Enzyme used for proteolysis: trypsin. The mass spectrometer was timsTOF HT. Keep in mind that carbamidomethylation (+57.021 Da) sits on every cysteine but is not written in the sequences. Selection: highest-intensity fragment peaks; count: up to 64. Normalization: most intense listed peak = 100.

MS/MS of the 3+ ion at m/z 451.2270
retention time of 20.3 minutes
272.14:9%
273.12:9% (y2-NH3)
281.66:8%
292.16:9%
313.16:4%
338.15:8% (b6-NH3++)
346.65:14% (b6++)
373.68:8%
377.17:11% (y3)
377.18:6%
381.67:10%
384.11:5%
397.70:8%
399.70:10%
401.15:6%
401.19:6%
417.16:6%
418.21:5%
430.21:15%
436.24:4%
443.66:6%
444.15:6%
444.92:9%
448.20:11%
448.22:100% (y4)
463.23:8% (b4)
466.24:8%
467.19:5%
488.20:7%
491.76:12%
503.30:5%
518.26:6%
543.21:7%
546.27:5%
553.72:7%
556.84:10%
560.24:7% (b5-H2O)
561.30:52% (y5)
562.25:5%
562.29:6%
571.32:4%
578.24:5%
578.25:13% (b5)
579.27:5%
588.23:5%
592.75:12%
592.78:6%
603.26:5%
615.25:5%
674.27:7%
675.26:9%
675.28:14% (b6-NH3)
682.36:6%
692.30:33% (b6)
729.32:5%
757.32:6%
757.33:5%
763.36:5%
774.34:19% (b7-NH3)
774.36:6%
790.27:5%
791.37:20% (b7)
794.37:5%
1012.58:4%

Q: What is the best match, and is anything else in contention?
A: KYGNDNVIASDR (0.99)

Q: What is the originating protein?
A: GDP-L-fucose synthase (NEF87_000166, A0ABY6HKD3), residues 24 to 35.

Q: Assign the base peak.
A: The peak at m/z 448.22 is the ion y4, which here means the last 4 residues (ASDR), charge 1+.

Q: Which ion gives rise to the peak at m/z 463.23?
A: m/z 463.23 = b4; the first 4 residues (KYGN), charge 1+.